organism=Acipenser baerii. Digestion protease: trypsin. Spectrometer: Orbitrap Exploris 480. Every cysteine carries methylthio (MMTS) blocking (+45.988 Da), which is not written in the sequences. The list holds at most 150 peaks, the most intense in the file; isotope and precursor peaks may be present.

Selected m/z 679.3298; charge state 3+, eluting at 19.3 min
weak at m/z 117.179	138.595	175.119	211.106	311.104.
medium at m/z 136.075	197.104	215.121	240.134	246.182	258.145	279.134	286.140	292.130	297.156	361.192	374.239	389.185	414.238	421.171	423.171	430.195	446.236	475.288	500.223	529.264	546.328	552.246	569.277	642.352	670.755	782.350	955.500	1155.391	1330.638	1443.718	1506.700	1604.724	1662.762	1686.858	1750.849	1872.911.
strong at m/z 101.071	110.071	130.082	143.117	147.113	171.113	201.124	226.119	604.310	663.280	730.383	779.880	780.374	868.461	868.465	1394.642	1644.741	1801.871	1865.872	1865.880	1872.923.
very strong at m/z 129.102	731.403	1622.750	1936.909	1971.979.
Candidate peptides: {"VADKDIEM(+15.99)YSHGQATQVK": "secure, 99%"}
PTMs: oxidation on M8
Chemical formula: C86H138N24O31S
Calculated mass: 2034.9681 Da
Protein: Guanylate cyclase (EOD39_8564, A0A662YZ26)
Residues: 2480-2497
Measured neutral mass: 2034.968 Da
Residues the ladder does not order: E7-Y9, G12-Q13
Marked peaks:
mz,ion
101.071,imm Q
110.071,imm H
129.102,y1-H2O
136.075,imm Y
143.117,a2
147.113,y1
171.113,b2
246.182,y2
258.145,a3
286.140,b3
374.239,y3
414.238,b4
430.195,internal ADKD
475.288,y4
529.264,b5
546.328,y5
642.352,b6
731.403,y7
868.465,y8
955.500,y9
1330.638,y12-CH4SO
1394.642,y12
1443.718,y13-CH4SO
1604.724,y14-H2O
1622.750,y14
1644.741,b15-H2O
1662.762,b15
1686.858,y15-CH4SO
1750.849,y15
1801.871,y16-CH4SO
1865.872,y16
1872.911,y17-CH4SO
1936.909,y17